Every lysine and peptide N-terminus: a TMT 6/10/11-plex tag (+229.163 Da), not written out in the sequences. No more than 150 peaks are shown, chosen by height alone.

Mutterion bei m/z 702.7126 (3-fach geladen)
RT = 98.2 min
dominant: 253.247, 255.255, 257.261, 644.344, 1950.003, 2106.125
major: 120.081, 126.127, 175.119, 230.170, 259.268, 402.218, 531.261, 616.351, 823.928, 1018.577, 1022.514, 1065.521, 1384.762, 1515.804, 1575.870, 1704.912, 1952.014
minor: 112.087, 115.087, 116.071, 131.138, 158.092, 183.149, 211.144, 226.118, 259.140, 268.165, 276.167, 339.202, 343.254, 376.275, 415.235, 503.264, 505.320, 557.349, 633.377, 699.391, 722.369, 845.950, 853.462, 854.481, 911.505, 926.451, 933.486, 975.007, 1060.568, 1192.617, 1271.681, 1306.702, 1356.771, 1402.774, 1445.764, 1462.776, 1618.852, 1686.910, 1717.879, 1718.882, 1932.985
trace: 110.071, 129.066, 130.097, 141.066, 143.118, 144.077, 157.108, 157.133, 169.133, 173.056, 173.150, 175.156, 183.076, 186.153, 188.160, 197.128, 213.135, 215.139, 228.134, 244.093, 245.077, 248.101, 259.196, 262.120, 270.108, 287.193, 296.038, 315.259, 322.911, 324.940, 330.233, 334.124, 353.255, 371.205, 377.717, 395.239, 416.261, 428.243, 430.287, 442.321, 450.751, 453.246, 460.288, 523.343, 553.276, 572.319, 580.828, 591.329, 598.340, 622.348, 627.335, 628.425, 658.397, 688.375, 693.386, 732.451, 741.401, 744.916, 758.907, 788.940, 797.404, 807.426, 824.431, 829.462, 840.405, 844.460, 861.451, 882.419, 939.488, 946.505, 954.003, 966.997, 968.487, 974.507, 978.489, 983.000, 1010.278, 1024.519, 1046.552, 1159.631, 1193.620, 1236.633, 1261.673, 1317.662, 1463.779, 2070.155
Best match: no peptide assigned
Precursor neutral mass: 2105.116 Da

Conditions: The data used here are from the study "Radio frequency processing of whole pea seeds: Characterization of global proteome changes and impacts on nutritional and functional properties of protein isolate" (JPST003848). Material from Lathyrus oleraceus subsp. oleraceus was analysed. Sample details: material: seed protein isolate. The digest was prepared with trypsin. The mass spectrometer was Q Exactive.